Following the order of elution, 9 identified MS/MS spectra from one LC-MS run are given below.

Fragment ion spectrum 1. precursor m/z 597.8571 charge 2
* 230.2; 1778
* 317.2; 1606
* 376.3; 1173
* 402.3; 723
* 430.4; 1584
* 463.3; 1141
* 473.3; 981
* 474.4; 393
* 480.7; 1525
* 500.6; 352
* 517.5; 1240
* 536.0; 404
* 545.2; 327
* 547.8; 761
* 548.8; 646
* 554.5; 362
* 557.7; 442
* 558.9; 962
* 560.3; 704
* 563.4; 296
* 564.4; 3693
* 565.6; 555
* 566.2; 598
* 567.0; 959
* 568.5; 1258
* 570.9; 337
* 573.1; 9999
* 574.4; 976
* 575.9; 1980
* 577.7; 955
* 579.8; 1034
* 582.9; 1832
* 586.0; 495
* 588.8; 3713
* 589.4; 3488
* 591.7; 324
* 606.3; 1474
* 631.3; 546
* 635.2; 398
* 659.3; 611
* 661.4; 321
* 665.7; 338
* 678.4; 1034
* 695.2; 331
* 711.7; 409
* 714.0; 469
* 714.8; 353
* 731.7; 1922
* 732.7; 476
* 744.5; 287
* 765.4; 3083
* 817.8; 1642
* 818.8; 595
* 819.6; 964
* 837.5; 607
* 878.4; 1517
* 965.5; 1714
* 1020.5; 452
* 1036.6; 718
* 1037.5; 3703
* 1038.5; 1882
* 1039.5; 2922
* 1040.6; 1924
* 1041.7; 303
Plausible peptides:
  (+229.16)-SISNTSK(+229.16) (very strong)
Calculated mass: 1193.7021 Da | Neutral mass: 1193.700 Da
What each peak is:
- 317.2: b1
- 376.3: y1
- 402.3: a2
- 430.4: b2
- 463.3: y2
- 517.5: b3
- 564.4: y3
- 565.6: y3 isotope
- 588.8: parent-H2O++
- 631.3: b4
- 661.4: y4-NH3
- 678.4: y4
- 765.4: y5
- 819.6: b6
- 878.4: y6

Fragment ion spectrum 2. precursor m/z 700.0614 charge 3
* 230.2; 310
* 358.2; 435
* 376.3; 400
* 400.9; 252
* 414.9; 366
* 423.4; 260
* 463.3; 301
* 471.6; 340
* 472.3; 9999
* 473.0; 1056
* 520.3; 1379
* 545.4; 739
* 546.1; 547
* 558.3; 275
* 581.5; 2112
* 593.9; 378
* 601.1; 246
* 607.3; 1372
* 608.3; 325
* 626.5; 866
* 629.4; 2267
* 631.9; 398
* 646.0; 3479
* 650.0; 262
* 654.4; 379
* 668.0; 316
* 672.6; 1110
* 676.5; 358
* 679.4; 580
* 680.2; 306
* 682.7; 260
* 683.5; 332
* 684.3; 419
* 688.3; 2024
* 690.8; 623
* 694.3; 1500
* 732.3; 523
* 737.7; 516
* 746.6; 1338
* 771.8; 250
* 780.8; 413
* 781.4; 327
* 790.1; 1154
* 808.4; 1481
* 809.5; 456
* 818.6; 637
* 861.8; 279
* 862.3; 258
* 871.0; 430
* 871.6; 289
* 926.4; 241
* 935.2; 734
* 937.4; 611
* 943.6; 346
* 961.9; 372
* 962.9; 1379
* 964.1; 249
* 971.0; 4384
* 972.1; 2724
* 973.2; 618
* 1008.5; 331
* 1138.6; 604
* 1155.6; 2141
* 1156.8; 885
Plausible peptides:
  (+229.16)-QK(+229.16)LDFAENSSGSK(+229.16) (very strong)
Calculated mass: 2097.1675 Da | Neutral mass: 2097.162 Da
What each peak is:
- 376.3: y1
- 463.3: y2
- 472.3: b4++
- 520.3: y3
- 581.5: b6++
- 607.3: y4
- 608.3: y4 isotope
- 646.0: b7++
- 694.3: y5
- 746.6: b9++
- 790.1: b10++
- 808.4: y6
- 809.5: y6 isotope
- 818.6: b11++
- 871.0: y12++
- 937.4: y7
- 943.6: b4
- 1008.5: y8
- 1155.6: y9
- 1156.8: y9 isotope

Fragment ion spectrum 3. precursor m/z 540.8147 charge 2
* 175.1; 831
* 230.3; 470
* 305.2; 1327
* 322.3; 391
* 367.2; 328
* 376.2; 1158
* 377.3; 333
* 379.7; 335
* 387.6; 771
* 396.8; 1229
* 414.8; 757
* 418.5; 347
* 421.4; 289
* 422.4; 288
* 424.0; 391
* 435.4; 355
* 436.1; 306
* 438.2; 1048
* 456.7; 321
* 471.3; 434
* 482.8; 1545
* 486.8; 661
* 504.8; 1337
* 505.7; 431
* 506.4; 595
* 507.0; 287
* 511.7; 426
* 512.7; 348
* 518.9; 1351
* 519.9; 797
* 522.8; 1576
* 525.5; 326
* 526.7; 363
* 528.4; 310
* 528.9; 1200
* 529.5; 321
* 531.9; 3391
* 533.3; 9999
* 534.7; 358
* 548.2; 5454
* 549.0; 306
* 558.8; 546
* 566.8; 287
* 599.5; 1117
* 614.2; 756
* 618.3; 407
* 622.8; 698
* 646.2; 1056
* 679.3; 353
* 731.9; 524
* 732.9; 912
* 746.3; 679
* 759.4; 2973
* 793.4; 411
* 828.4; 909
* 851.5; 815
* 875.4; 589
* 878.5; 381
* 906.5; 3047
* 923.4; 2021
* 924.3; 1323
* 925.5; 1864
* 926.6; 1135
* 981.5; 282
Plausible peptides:
  (+229.16)-STDLLFR (strong)
Calculated mass: 1079.6178 Da | Neutral mass: 1079.615 Da
What each peak is:
- 175.1: y1
- 305.2: y2-NH3
- 322.3: y2
- 435.4: y3
- 531.9: parent-H2O++
- 533.3: b3
- 548.2: y4
- 618.3: a4
- 646.2: b4
- 759.4: b5
- 878.5: a6
- 906.5: b6

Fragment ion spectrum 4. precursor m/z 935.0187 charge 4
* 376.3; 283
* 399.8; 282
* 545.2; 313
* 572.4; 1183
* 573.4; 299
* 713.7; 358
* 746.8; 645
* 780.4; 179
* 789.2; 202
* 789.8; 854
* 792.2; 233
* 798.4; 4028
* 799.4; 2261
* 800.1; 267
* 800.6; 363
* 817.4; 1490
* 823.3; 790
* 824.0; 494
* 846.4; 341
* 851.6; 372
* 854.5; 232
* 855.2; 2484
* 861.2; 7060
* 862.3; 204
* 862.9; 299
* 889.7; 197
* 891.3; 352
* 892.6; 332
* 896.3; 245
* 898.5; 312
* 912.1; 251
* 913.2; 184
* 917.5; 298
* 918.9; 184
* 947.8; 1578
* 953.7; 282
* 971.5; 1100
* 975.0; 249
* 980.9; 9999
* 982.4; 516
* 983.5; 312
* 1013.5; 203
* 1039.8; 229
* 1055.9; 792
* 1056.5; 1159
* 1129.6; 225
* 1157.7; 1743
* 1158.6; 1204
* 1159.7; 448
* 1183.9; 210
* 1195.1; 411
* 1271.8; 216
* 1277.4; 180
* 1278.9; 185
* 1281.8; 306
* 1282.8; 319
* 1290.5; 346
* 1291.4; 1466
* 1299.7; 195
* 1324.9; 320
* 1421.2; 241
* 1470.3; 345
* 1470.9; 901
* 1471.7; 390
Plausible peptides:
  (+229.16)-VTDLPSAVTADQESHK(+229.16)VETLPYVPEPVK(+229.16) (very strong)
Calculated mass: 3736.0543 Da | Neutral mass: 3736.046 Da
What each peak is:
- 376.3: y1
- 399.8: y5++
- 545.2: b3
- 572.4: y3
- 573.4: y3 isotope
- 789.8: b18+++
- 798.4: y5
- 799.4: y5 isotope
- 817.4: b19-H2O+++ or b19-NH3+++
- 861.2: b20+++
- 947.8: b22+++
- 980.9: b23+++
- 1157.7: y8
- 1158.6: y8 isotope
- 1183.9: b18++
- 1299.7: b11
- 1470.3: b23++

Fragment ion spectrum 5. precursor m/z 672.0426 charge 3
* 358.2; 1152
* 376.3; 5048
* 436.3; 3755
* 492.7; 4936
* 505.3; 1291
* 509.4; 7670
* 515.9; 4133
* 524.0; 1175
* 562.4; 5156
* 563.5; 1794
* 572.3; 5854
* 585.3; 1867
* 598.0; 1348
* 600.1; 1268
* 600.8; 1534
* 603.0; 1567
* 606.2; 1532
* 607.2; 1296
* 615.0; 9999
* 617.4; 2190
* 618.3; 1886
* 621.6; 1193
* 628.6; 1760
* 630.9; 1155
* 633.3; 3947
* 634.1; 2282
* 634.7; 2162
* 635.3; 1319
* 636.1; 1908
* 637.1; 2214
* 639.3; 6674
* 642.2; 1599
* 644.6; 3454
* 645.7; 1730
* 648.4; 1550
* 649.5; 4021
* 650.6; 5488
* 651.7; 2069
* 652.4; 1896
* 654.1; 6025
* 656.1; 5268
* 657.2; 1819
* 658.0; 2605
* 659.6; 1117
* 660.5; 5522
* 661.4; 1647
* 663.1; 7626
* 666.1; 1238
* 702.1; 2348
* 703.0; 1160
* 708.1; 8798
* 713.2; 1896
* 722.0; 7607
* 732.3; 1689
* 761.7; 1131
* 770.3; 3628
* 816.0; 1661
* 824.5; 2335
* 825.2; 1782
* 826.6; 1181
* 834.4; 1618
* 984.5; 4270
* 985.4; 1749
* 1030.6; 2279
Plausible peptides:
  (+229.16)-FNGHDALPFLPAEK(+229.16) (strong)
Calculated mass: 2013.1089 Da | Neutral mass: 2013.106 Da
What each peak is:
- 376.3: y1
- 436.3: b6++
- 492.7: b7++
- 505.3: y2
- 515.9: y7++
- 572.3: y8++
- 615.0: b9++
- 984.5: b7
- 985.4: b7 isotope
- 1030.6: y7

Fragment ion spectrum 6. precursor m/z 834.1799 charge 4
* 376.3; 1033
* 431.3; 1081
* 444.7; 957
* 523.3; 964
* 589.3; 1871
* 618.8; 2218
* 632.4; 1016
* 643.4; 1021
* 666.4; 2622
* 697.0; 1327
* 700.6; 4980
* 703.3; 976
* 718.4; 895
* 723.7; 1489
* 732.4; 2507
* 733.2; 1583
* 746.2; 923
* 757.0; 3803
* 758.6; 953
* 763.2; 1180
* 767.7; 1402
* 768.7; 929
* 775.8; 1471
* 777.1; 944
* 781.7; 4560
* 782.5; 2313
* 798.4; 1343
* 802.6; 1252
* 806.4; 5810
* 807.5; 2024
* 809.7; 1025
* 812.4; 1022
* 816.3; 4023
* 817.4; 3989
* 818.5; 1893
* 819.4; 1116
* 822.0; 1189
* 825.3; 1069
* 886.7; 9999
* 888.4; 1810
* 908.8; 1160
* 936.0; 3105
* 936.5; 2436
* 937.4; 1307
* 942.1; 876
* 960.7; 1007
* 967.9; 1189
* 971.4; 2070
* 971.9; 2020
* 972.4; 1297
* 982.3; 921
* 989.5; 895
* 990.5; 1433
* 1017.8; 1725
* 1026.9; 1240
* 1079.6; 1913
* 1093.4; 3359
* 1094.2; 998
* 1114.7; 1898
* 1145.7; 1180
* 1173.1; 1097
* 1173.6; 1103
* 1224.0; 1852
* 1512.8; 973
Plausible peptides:
  (+229.16)-ATSQTVATC(+57.02)GGEAVC(+57.02)VIDC(+57.02)QTGLVLHK(+229.16) (strong)
Calculated mass: 3332.6933 Da | Neutral mass: 3332.690 Da
What each peak is:
- 376.3: y1
- 700.6: y10++
- 718.4: b5
- 732.4: b13++
- 757.0: y11++
- 781.7: b14++
- 806.4: y12++
- 816.3: y20+++
- 886.7: y13++
- 888.4: b7
- 936.0: y14++
- 967.9: b17++
- 971.9: y15++
- 989.5: b8
- 1093.4: y18++
- 1173.6: y19++
- 1224.0: y20++
- 1512.8: y11

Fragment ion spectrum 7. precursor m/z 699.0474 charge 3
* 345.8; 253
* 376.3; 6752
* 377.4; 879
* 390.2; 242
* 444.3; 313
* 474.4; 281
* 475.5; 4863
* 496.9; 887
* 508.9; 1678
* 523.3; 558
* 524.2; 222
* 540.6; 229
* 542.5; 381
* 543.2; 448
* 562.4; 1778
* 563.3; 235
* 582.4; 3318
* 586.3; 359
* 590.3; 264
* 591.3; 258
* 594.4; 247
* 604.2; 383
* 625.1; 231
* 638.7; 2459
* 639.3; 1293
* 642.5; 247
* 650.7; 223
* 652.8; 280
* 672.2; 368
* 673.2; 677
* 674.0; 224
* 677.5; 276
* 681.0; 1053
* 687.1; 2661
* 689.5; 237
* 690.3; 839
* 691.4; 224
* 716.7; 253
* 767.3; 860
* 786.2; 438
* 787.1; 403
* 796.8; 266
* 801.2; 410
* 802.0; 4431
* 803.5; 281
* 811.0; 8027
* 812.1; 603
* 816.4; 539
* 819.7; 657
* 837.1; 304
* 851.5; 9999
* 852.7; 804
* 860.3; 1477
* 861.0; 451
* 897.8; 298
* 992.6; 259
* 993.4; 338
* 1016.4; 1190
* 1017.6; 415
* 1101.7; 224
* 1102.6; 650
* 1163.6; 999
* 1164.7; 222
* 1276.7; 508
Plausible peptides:
  (+229.16)-DTEQIAEFLEQSVK(+229.16) (very strong)
Calculated mass: 2094.1250 Da | Neutral mass: 2094.120 Da
What each peak is:
- 376.3: y1
- 377.4: y1 isotope
- 475.5: y2
- 508.9: b7++
- 540.6: y7++
- 562.4: y3
- 563.3: y3 isotope
- 582.4: b8++
- 638.7: b9++
- 690.3: y4
- 691.4: y4 isotope
- 767.3: b11++
- 802.0: b12-H2O++
- 811.0: b12++
- 819.7: y5
- 851.5: b13-H2O++
- 860.3: b13++
- 1016.4: b7
- 1017.6: b7 isotope
- 1163.6: b8
- 1164.7: b8 isotope
- 1276.7: b9

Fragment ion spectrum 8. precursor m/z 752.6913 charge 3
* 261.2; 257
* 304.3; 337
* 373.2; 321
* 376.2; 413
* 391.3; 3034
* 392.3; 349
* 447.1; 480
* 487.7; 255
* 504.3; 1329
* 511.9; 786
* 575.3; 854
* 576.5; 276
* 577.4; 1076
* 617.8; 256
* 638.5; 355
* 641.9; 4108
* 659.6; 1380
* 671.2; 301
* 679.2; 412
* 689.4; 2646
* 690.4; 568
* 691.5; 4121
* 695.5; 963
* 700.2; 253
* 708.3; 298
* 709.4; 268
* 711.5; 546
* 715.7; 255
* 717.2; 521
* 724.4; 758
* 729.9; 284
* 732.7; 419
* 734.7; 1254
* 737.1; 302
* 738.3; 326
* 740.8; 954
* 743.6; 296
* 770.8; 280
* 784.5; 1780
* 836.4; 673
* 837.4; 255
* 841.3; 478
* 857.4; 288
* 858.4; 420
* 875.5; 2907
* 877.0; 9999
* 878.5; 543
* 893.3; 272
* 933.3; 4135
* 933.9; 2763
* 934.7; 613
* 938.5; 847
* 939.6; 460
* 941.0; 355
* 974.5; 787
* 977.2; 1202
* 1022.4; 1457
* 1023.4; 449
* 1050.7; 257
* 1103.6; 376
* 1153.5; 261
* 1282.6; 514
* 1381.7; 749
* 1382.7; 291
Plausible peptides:
  (+229.16)-AEQMFGEMEVWNAISER (very strong)
Calculated mass: 2255.0554 Da | Neutral mass: 2255.052 Da
What each peak is:
- 304.3: y2
- 373.2: y3-H2O
- 391.3: y3
- 392.3: y3 isotope
- 504.3: y4
- 575.3: y5
- 577.4: b8++
- 617.8: y10++
- 641.9: b9++
- 689.4: y6 or b4
- 691.5: b10++
- 784.5: y13++ or b11++
- 836.4: b5
- 837.4: b5 isotope
- 857.4: y7-H2O
- 858.4: y7-NH3
- 875.5: y7
- 877.0: b13++
- 933.3: b14++
- 974.5: y8
- 977.2: b15++
- 1022.4: b7
- 1023.4: b7 isotope
- 1103.6: y9
- 1153.5: b8
- 1282.6: b9
- 1381.7: b10
- 1382.7: b10 isotope

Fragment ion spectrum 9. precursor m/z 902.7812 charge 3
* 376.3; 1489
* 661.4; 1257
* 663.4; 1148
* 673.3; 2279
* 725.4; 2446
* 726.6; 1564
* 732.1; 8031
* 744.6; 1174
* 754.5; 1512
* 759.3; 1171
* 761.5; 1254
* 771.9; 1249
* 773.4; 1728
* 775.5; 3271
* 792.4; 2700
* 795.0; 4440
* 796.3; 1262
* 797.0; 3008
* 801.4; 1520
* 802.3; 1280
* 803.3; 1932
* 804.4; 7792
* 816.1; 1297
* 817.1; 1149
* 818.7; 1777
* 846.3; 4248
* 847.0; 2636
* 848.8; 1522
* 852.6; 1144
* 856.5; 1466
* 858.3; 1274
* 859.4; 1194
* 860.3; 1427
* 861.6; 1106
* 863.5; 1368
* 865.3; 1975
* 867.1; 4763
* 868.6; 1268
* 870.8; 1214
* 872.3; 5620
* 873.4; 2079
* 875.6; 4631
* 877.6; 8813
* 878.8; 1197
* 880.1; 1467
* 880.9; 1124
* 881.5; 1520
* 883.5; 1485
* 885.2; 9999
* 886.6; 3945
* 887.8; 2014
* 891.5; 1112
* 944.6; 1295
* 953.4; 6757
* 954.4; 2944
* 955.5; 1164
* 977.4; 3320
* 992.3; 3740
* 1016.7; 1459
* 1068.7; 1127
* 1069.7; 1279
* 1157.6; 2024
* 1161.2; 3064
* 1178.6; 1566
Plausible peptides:
  (+229.16)-QTEVETVMSEVSGFPMPQLDPR (strong)
Calculated mass: 2705.3243 Da | Neutral mass: 2705.322 Da
What each peak is:
- 725.4: y6
- 732.1: b11++
- 775.5: b12++
- 795.0: b13-H2O++
- 846.3: y15++
- 856.5: y7
- 868.6: b14-H2O++
- 877.6: b14++
- 953.4: y8
- 954.4: y8 isotope
- 1016.7: b7
- 1157.6: y10

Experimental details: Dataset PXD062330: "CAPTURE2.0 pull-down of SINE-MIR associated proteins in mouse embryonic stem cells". organism=Mus musculus. CAPTURE2.0 biotin pull-down eluates digested on S-Trap micro columns, TMTsixplex labelled and pooled; nanoLC on ACQUITY BEH C18 column coupled to Orbitrap Eclipse Tribrid, LC-MS/MS. The peptides result from digestion with trypsin. Setup: Orbitrap Eclipse, CID. Low-resolution MS/MS; allow 0.5 m/z on fragment masses.